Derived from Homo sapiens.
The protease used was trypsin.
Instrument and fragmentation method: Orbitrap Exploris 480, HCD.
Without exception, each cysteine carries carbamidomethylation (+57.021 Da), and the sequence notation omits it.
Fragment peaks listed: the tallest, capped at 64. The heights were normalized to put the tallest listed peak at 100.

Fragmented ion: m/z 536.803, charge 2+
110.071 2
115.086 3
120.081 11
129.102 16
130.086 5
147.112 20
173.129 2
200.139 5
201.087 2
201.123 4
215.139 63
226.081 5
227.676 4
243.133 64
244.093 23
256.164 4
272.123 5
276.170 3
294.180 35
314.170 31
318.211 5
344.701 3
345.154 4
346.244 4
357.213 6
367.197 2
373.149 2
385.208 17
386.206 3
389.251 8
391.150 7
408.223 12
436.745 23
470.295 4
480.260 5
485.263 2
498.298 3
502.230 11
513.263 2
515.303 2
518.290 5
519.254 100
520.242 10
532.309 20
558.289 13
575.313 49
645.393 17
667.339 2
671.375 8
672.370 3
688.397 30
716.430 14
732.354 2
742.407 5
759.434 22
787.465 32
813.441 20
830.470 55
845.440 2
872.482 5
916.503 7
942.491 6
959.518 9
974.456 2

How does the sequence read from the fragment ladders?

A precursor at m/z 536.803 with charge 2+ means a neutral mass of 1071.591 Da.

The y ladder begins at 19.018 (water plus a proton) and is read from the C-terminus:
y1 147.112: +128.094 = K
y2 318.211: +171.099 = K(+43.01)
y3 389.251: +71.040 = A
y4 518.290: +129.039 = E
y5 575.313: +57.023 = G
y6 688.397: +113.084 = L/I
y7 759.434: +71.037 = A
y8 830.470: +71.036 = A
y9 959.518: +129.048 = E
Delta (MH+ - last y): 113.08 = L/I

From the N-terminus, the b series, with one proton (1.007) as its origin:
b2 243.133: +242.126 = a gap that could be E + L/I, or K + N
b3 314.170: +71.037 = A
b4 385.208: +71.038 = A

Match: LEAALGEAK[Carbamyl]K, calculated mass 1071.592 Da. The ladders do not distinguish L from I.

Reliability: 90%
Peak annotations: {"y1 +K": 147.112, "y2 +K[Carbamyl]": 318.211, "y3 +A": 389.251, "y4 +E": 518.290, "y5 +G": 575.313, "y6 +L": 688.397, "y6 2+": 344.701, "y7 +A": 759.434, "y8 +A": 830.470, "y9 +E": 959.518, "y9 2+": 480.260, "b2 +LE": 243.133, "b3 +A": 314.170, "b4 +A": 385.208, "y1-H2O": 129.102, "y1-NH3": 130.086, "y5-NH3": 558.289, "y6-NH3": 671.375, "y7-NH3": 742.407, "y8-NH3": 813.441, "y9-NH3": 942.491, "b4-H2O": 367.197, "a2": 215.139, "a4": 357.213, "internal EA": 201.087, "internal AAL": 256.164, "internal EAA": 272.123}